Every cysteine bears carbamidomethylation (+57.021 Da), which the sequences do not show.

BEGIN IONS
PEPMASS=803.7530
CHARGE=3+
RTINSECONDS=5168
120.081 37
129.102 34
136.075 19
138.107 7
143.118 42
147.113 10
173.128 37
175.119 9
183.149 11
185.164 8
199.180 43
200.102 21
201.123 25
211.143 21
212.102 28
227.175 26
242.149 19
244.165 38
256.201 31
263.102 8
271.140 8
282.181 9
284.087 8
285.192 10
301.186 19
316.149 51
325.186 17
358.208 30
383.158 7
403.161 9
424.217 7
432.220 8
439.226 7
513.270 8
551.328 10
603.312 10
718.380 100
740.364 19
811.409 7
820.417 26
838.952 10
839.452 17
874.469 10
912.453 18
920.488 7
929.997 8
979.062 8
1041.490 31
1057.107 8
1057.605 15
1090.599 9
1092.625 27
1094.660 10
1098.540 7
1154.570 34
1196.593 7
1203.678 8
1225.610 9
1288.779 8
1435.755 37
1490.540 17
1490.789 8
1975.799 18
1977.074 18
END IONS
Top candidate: SIDFAQAAGLPLAIETAHEGLER (0.99)
Modifications: none | Theoretical neutral mass: 2408.2336 Da | Precursor error: +1.5 ppm | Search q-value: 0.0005 | Order not fixed by the main ion series: S1-I2, F4-Q6, A8-L10, P11-L12, E19-E22
Peaks accounted for: y13^2+ (718.38), b3 (316.15), a2 (173.13), immonium F (120.08), y13 (1435.76), y10 (1154.57), y9 (1041.49), b2 (201.12), internal-AAG (200.10), internal-AGL (242.15), y6 (740.36), y8 (912.45), y16^2+ M+1 (839.45), y16^2+ (838.95), y17^2+ (874.47), y5 (603.31), y1 (175.12), internal-PLA (282.18), y11 (1225.61), y18-17^2+ (930.00), internal-AQA (271.14), y7 (811.41)

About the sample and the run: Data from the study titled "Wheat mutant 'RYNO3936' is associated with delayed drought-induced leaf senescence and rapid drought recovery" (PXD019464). Species: Triticum aestivum. Conditions of this sample: material: leaf. Protease for the digest: trypsin. Analysis was carried out on Orbitrap Fusion.